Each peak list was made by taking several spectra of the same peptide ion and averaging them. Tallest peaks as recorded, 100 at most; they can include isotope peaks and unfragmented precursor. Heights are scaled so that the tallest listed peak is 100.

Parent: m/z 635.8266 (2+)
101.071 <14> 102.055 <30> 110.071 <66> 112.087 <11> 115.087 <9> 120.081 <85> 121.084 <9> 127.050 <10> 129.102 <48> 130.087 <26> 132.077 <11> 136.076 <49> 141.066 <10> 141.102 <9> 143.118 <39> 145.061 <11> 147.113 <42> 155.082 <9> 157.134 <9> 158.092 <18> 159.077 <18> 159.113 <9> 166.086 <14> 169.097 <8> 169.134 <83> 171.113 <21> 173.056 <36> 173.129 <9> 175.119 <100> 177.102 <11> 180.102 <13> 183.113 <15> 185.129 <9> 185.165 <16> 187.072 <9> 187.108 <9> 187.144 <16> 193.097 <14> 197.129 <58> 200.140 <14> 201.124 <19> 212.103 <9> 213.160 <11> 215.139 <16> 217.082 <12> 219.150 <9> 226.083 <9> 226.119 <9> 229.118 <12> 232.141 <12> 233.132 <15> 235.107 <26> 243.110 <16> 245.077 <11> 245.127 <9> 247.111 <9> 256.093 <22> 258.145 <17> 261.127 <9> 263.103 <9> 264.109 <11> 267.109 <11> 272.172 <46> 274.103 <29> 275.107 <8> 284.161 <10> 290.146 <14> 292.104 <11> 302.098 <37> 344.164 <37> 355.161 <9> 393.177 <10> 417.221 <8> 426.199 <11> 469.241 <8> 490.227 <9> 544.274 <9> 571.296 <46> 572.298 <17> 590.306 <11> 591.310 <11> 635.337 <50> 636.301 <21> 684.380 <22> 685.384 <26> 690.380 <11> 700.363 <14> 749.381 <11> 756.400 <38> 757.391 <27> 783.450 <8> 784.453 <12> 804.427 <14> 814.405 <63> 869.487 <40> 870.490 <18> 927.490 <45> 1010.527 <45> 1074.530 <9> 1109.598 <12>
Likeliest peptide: PVM(ox)LGGPLAEDR - 0.99
Modified residues: oxidation on M3
Formula: C54H91N15O18S
Intensity explained: 31%
Ions assigned: y1 175.119; a2 169.134; y8 814.405; b2 197.129; b6 571.296; y10-CH4SO 1010.527; y9 927.490; b3 344.164; immonium E 102.055; y7 757.391; y1-NH3 158.092; b6 iso1 572.298; y6 700.363; y2 290.146; y11-CH4SO 1109.598; immonium R-NH3 112.087; y4 490.227; y10 1074.530; int. GGP 212.103; int. VM(ox)LG 417.221

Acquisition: Organism of origin: Escherichia coli. The spectra were recorded with HCD fragmentation.